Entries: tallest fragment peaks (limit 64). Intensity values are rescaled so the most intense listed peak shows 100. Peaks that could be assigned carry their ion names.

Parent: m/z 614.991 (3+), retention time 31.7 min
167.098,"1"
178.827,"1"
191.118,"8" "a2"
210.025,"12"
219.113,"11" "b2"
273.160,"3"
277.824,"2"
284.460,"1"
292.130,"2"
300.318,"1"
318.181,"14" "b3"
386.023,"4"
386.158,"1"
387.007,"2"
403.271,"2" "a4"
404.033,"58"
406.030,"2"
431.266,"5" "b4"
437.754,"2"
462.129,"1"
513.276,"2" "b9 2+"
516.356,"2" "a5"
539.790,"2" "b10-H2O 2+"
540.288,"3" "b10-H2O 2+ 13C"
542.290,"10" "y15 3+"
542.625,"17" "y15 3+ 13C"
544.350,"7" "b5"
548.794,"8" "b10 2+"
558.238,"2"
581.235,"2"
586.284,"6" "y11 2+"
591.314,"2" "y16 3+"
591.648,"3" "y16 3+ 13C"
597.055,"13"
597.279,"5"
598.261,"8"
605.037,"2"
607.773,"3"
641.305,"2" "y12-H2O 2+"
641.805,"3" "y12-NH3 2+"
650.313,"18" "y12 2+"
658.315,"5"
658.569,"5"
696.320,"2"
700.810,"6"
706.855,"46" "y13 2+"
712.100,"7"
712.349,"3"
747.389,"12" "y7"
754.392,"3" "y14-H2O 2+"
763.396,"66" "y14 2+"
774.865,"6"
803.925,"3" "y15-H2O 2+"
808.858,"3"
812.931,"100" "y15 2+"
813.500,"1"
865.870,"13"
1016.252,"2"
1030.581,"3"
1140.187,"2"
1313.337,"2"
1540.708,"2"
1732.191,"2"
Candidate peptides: {"AFVILQDHTAGDDTLVK": "90%"}
Calculated mass: 1841.9523 Da
Backbone bonds with an ion: 8 of 16
Precursor neutral mass: 1841.951 Da
Residues whose order the peaks leave open: D7-T9, G11-K17

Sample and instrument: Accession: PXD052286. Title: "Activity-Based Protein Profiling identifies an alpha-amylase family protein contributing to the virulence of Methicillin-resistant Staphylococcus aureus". This sample is of Staphylococcus aureus origin. The sample: strain: USA300 JE2; material: cells; medium: tryptic soy agar with 100 mM MgCl2; time: 24 h growth; extract: streptavidin enrichment of probe-labelled proteins. Peptides were produced with trypsin as the protease. The measurements used LTQ Orbitrap as the mass spectrometer and CID for fragmentation.